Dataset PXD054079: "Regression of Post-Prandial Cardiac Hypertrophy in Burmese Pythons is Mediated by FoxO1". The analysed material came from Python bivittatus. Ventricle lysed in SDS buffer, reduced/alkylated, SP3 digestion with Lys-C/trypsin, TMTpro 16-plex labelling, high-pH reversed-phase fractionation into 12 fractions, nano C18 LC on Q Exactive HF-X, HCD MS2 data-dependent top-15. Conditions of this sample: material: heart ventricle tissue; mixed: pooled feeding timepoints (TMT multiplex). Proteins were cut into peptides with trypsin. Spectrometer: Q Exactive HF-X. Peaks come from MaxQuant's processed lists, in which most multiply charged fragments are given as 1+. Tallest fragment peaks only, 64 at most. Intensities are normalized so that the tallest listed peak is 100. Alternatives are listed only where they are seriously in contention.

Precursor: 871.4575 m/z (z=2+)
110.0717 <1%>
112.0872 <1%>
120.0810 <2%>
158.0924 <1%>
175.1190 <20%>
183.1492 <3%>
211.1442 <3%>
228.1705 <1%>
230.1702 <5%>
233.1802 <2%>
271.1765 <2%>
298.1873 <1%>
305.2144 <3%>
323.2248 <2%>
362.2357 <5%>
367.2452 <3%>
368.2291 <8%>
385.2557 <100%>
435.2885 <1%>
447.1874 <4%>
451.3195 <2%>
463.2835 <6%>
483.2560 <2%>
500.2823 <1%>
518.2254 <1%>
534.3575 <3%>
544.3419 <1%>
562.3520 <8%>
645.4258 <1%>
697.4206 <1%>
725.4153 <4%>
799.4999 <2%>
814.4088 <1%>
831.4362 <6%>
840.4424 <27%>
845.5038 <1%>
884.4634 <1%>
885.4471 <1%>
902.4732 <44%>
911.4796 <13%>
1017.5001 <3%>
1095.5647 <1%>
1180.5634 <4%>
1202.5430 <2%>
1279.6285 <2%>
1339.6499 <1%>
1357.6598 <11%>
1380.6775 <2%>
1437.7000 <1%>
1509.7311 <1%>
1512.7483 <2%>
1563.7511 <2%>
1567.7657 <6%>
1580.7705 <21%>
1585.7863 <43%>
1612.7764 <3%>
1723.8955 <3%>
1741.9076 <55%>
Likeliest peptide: (+304.21)-GTVYDAPSFDPLR (firm, 99%)
Mods: a TMTpro tag on the N-terminus
Elemental formula: C73[13C]7H121N17[15N]2O24
Theoretical neutral mass: 1740.9007 Da
Precursor error: -0.2 ppm
Intensity explained: 77%
Bonds covered: 10 of 12
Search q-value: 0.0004
Source protein: Annexin (ANXA11, A0A9F5MTK6)
Organism: Python bivittatus
Observed mass: 1740.900 Da
Order not shown by the fragments: P7-S8, P11-L12
Fragment ions: imm R-NH3 112.09, imm F 120.08, y1-NH3 158.09, y1 175.12, int PL-CO 183.15, int PL 211.14, y2-NH3 271.18, cleaved tag 305.21, b1 362.24, y3-H2O 367.25, y3-NH3 368.23, y3 385.26, a2 435.29, int YDAP 447.19, b2 463.28, y4-NH3 483.26, y4 500.28, a3 534.36, b3-H2O 544.34, b3 562.35, a4 697.42, b4 725.42, y7-NH3 814.41, y7 831.44, b5 840.44, y8-H2O 884.46, y8-NH3 885.45, y8 902.47, b6 911.48, y9 1017.50, b8 1095.56, y10 1180.56, y11 1279.63, b10-H2O 1339.65, b10 1357.66, y12 1380.68, parent 1741.91